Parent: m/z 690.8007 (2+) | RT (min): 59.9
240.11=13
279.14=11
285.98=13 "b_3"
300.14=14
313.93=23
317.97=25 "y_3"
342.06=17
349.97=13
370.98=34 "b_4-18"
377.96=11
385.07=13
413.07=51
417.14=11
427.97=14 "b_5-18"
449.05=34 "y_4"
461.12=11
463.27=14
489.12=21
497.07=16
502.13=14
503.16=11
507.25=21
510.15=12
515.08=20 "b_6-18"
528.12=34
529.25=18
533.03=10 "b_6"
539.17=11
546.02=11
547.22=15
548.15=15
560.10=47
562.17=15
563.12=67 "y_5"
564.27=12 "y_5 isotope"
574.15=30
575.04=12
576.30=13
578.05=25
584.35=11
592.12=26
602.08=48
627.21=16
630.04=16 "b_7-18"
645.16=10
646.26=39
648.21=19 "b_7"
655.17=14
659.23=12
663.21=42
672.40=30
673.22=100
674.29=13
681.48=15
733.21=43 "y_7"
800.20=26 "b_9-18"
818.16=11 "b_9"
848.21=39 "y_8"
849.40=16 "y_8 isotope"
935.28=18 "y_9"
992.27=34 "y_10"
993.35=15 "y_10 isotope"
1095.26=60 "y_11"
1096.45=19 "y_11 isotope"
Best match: EGVCGSDGLNMNGK
P(correct): 99%
Formula: C53H89N17O22S2
Mass error: +4.3 ppm
Backbone bonds with an ion: 8 of 13
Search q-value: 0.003
Source protein: Succinate dehydrogenase iron-sulfur subunit (sdhB, P07014)
Position in protein: 57-70
Taxon: Escherichia coli
Measured neutral mass: 1379.587 Da

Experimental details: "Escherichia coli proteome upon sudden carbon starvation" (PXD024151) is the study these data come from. Material from Escherichia coli was analysed. The sample: material: cells. The proteins underwent trypsin digestion. Fragmentation was carried out by CID, with LTQ Orbitrap Elite as the instrument. Fragment tolerance: 0.5 m/z.